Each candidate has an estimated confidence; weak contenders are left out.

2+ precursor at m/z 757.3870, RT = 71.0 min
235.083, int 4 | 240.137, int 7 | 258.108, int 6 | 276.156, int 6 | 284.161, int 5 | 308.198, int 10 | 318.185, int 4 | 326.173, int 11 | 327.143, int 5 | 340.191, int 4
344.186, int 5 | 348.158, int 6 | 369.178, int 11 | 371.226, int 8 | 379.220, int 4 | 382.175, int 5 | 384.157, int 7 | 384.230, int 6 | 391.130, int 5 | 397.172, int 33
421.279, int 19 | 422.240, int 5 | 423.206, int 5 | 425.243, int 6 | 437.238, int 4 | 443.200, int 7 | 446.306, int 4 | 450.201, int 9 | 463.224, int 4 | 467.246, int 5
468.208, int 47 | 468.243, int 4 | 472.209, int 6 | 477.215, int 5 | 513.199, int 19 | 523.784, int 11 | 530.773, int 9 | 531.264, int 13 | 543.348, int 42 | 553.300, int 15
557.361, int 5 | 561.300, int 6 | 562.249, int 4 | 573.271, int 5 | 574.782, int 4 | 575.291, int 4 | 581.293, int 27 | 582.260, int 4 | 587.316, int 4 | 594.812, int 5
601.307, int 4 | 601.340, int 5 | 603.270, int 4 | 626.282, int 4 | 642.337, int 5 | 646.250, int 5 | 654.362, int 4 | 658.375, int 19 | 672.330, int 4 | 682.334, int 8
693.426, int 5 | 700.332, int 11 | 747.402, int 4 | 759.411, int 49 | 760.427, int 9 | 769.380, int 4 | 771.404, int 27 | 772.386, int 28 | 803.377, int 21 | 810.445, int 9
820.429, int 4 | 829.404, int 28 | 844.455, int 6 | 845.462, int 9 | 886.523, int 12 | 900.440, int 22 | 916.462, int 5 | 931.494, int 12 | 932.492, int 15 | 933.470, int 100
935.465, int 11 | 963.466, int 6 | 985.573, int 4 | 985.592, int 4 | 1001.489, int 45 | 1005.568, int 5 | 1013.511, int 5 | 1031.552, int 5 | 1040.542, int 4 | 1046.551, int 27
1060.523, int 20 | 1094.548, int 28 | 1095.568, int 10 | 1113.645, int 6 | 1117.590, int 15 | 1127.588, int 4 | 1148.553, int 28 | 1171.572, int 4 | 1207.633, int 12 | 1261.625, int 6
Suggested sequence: (pyro)-EVGEAIC(pam)TDPLVSK (75%)
Observed mass: 1512.759 Da
Identified fragments:
- 240.137: a3
- 258.108: internal GEA
- 326.173: internal DPL
- 369.178: a4
- 391.130: internal C(pam)TD
- 397.172: b4
- 450.201: b5-H2O
- 467.246: y8++
- 468.208: b5
- 523.784: y9++
- 543.348: y5
- 553.300: a6
- 581.293: b6
- 658.375: y6
- 933.470: y8
- 1046.551: y9
- 1117.590: y10

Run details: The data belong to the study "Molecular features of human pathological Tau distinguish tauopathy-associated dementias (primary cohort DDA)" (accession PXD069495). In terms of species, the sample is from Homo sapiens. Sample conditions: material: cerebral cortex; clinical group: chronic traumatic encephalopathy; extract: sarkosyl-insoluble fraction. Proteins were proteolysed with trypsin. The instrument was timsTOF Pro.